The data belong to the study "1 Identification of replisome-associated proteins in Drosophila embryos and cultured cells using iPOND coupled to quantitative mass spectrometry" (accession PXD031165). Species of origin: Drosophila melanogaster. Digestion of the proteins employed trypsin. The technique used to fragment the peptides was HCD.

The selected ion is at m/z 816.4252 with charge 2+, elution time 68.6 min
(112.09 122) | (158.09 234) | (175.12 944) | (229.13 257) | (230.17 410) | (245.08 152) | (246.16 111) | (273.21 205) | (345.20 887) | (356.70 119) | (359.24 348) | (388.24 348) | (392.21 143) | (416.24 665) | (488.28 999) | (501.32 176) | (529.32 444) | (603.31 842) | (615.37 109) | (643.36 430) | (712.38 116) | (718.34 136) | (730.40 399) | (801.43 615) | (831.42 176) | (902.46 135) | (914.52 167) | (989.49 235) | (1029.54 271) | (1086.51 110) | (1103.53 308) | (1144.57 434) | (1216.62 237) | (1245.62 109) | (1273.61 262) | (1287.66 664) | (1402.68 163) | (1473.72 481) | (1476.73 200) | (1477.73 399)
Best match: (tmt)-DALNSALDDELAR (confidence 99%)
PTMs: a TMT 6/10/11-plex tag on the N-terminus
Error: -0.4 ppm
Matched intensity: 87%
Bonds covered: 12 of 12
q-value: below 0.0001
From protein: Pyruvate dehydrogenase E1 component subunit beta, mitochondrial (Pdhb, Q7K5K3)
Location: 33-45
Observed mass: 1630.836 Da
Annotation: y4 = 488.28, y1 = 175.12, b1 = 345.20, y5 = 603.31, b2 = 416.24, y12 = 1287.66, b6 = 801.43, b3 = 529.32, b9 = 1144.57, b4 = 643.36, whole tag = 230.17, b5 = 730.40, a2 = 388.24, y3 = 359.24, y10 = 1103.53, b8 = 1029.54, b10 = 1273.61, y2-17 = 229.13, y11 = 1216.62, y9 = 989.49, y1-17 = 158.09, a3 = 501.32, y7 = 831.42, b7 = 914.52, int(DE) = 245.08, y6 = 718.34, y8 = 902.46, imm R-17 = 112.09, b5-18 = 712.38, y2 = 246.16, y10-17 = 1086.51, a4 = 615.37, a10 = 1245.62